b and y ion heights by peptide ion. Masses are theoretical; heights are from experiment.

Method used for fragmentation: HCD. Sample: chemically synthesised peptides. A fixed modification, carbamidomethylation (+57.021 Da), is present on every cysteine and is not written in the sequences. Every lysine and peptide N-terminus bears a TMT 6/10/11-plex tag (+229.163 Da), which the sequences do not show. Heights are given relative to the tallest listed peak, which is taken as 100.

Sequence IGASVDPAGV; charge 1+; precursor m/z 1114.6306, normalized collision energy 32
343.198 = 9 "y4", 343.254 = 15 "b1",
400.276 = 8 "b2", 458.225 = 2 "y5",
471.313 = 14 "b3", 558.345 = 23 "b4",
657.413 = 12 "b5", 772.440 = 100 "b6",
869.493 = 2 "b7", 940.530 = 4 "b8",
997.552 = 2 "b9"

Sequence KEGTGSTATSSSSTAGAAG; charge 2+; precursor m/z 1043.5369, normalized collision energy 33
147.076 = 4 "y2", 346.172 = 5 "y5",
587.428 = 5 "b1", 646.367 = 13 "b9++",
689.883 = 10 "b10++", 716.471 = 6 "b2",
733.399 = 19 "b11++", 776.915 = 29 "b12++",
820.431 = 33 "b13++", 870.954 = 50 "b14++",
906.473 = 46 "b15++", 934.984 = 100 "b16++",
970.502 = 78 "b17++", 1006.021 = 37 "b18++",
1190.678 = 13 "b8", 1291.726 = 7 "b9",
1465.790 = 8 "b11"

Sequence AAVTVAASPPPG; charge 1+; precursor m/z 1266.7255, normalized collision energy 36
173.092 = 21 "y2", 270.145 = 63 "y3",
301.207 = 25 "b1", 367.198 = 45 "y4",
372.244 = 62 "b2", 471.313 = 73 "b3",
572.361 = 100 "b4", 671.429 = 74 "b5",
742.466 = 98 "b6", 813.503 = 58 "b7",
900.535 = 20 "b8"

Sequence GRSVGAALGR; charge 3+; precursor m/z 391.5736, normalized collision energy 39
175.119 = 100 "y1", 222.150 = 26 "b2++",
232.140 = 18 "y2", 265.666 = 4 "b3++",
287.192 = 6 "b1", 343.711 = 6 "b5++",
345.224 = 18 "y3", 379.230 = 16 "b6++",
414.748 = 36 "b7++", 416.262 = 37 "y4",
443.293 = 3 "b2", 471.290 = 7 "b8++",
487.299 = 18 "y5", 544.320 = 60 "y6",
643.389 = 11 "y7", 730.421 = 14 "y8",
757.452 = 5 "b6", 828.489 = 5 "b7"

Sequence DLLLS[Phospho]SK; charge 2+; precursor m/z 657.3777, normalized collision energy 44
345.197 = 100 "b1", 376.276 = 41 "y1",
458.281 = 58 "b2", 463.308 = 16 "y2",
571.365 = 50 "b3", 684.449 = 11 "b4"

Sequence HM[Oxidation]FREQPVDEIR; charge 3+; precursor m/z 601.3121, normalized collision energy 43
175.119 = 86 "y1", 184.118 = 3 "b1++",
257.636 = 1 "b2++", 288.203 = 100 "y2",
364.701 = 3 "y6++", 367.229 = 33 "b1",
409.221 = 2 "b4++", 417.246 = 48 "y3",
473.742 = 3 "b5++", 514.265 = 4 "b2",
532.273 = 11 "y4", 537.771 = 6 "b6++",
571.302 = 3 "y9++", 631.341 = 9 "y5",
644.836 = 8 "y10++", 693.345 = 8 "b9++",
728.394 = 37 "y6", 856.452 = 7 "y7",
985.495 = 9 "y8"

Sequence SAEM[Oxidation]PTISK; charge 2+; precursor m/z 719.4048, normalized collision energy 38
317.202 = 45 "b1", 376.276 = 40 "y1",
387.750 = 3 "y5++", 388.239 = 35 "b2",
463.308 = 60 "y2", 517.282 = 100 "b3",
576.392 = 24 "y3", 664.317 = 17 "b4",
677.440 = 7 "y4", 774.492 = 75 "y5",
862.418 = 3 "b6", 921.528 = 3 "y6",
975.502 = 2 "b7", 1062.534 = 2 "b8"

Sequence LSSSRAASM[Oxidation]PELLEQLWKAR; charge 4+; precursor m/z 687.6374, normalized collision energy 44
175.119 = 100 "y1", 246.156 = 20 "y2",
343.254 = 68 "b1", 380.729 = 36 "b5++",
395.250 = 14 "y4++", 430.286 = 36 "b2",
495.283 = 41 "b8++", 515.822 = 33 "y6++",
517.318 = 26 "b3", 568.800 = 29 "b9++",
580.343 = 18 "y7++", 603.414 = 23 "y3",
604.350 = 30 "b4", 636.885 = 27 "y8++",
681.848 = 27 "b11++", 693.427 = 36 "y9++",
738.390 = 9 "b12++", 744.410 = 23 "y17+++",
757.948 = 14 "y10++", 789.493 = 53 "y4",
806.475 = 59 "y11++", 902.577 = 30 "y5",
989.558 = 11 "b8", 1030.636 = 35 "y6",
1159.678 = 38 "y7", 1272.763 = 26 "y8",
1385.847 = 11 "y9", 1611.942 = 9 "y11"

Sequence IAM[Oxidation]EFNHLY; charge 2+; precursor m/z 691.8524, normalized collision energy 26
295.165 = 3 "y2", 343.254 = 2 "b1",
432.224 = 7 "y3", 544.773 = 100 "b7++",
546.267 = 2 "y4", 561.327 = 1 "b3",
601.315 = 62 "b8++", 690.369 = 7 "b4",
693.336 = 1 "y5", 837.438 = 6 "b5",
951.481 = 32 "b6", 1040.451 = 2 "y8",
1088.540 = 6 "b7"

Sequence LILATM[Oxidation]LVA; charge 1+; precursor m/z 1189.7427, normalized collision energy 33
343.254 = 61 "b1", 456.338 = 97 "b2",
569.422 = 100 "b3", 640.460 = 93 "b4",
741.507 = 65 "b5", 888.543 = 30 "b6",
1001.627 = 26 "b7", 1100.695 = 15 "b8"

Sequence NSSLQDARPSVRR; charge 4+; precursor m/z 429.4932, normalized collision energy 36
175.119 = 57 "y1", 215.648 = 1 "y3++",
257.496 = 1 "y6+++", 281.175 = 100 "y7+++",
307.690 = 22 "y5++", 319.518 = 1 "y8+++",
331.220 = 1 "y2", 344.213 = 31 "b1",
362.204 = 3 "y9+++", 385.741 = 1 "y6++",
399.899 = 3 "y10+++", 421.259 = 32 "y7++",
428.909 = 1 "y11+++", 431.245 = 57 "b2",
457.920 = 1 "y12+++", 478.773 = 18 "y8++",
514.285 = 5 "b12+++", 518.277 = 90 "b3",
542.802 = 23 "y9++", 551.296 = 1 "b8++",
599.344 = 9 "y10++", 614.373 = 9 "y5",
631.361 = 16 "b4", 642.860 = 3 "y11++",
686.376 = 4 "y12++", 692.873 = 1 "b11++",
759.420 = 3 "b5", 874.447 = 20 "b6"

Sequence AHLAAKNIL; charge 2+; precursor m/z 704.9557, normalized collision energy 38
301.207 = 80 "b1", 438.266 = 90 "b2",
525.845 = 34 "b6++", 551.350 = 59 "b3",
554.856 = 17 "y8++", 582.866 = 100 "b7++",
622.387 = 43 "b4", 639.408 = 49 "b8++",
693.424 = 25 "b5", 716.487 = 23 "y4",
787.524 = 35 "y5", 858.561 = 64 "y6",
971.645 = 35 "y7", 1108.704 = 27 "y8",
1164.725 = 2 "b7"

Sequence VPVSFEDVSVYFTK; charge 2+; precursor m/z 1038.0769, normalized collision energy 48
329.239 = 100 "b1", 376.276 = 40 "y1",
426.291 = 12 "b2", 477.323 = 27 "y2",
525.360 = 11 "b3", 612.392 = 9 "b4",
624.392 = 16 "y3", 759.460 = 2 "b5",
787.455 = 12 "y4", 886.524 = 2 "y5",
888.503 = 1 "b6", 973.556 = 4 "y6",
1003.530 = 9 "b7", 1072.624 = 1 "y7",
1102.598 = 1 "b8"

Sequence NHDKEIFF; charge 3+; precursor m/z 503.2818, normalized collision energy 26
166.086 = 13 "y1", 241.140 = 4 "b2++",
298.653 = 7 "b3++", 313.155 = 24 "y2",
344.213 = 2 "b1", 477.282 = 9 "b4++",
481.272 = 2 "b2", 541.803 = 65 "b5++",
596.299 = 4 "b3", 598.345 = 100 "b6++",
671.880 = 33 "b7++", 912.539 = 3 "y5",
1027.566 = 1 "y6"